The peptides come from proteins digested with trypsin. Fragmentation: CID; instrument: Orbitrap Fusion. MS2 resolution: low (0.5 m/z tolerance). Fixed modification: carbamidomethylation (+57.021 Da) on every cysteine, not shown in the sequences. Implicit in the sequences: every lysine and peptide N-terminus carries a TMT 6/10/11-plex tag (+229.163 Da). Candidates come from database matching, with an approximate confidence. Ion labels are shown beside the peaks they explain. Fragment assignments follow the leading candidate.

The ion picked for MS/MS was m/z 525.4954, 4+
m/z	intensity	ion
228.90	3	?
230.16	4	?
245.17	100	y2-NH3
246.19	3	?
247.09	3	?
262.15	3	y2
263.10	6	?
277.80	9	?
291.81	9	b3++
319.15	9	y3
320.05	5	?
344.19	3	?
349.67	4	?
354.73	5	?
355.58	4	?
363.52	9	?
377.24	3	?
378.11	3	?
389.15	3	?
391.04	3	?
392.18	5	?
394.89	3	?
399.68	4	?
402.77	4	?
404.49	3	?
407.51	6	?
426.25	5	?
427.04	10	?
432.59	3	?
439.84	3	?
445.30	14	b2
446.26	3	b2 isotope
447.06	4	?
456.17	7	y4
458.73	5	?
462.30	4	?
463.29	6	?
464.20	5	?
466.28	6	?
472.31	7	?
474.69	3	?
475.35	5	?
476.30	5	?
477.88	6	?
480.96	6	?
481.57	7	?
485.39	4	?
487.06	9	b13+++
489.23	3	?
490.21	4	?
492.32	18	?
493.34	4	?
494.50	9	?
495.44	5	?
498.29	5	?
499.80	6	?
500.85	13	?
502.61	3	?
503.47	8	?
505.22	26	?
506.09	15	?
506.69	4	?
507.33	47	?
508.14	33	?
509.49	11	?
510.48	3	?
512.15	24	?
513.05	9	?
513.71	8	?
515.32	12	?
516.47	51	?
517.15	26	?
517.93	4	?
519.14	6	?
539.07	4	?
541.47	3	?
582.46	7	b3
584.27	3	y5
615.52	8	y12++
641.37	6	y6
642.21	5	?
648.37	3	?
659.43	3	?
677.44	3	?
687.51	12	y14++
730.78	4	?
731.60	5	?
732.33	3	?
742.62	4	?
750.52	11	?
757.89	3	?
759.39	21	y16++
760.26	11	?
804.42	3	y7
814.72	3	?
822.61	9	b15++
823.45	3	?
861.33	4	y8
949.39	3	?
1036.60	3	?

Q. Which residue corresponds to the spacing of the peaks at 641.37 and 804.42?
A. Taking the difference yields 163.05, in agreement with tyrosine (Y), residue mass 163.06.

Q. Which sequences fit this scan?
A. {"SQHGSGSGHSSGYGQHGSR": "very high, 99%"}

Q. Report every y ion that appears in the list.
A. y2, y3, y4, y5, y6, y7, y8, y12, y14 and y16.

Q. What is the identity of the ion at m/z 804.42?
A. m/z 804.42 corresponds to y7, i.e. the last 7 residues (YGQHGSR), charge 1+.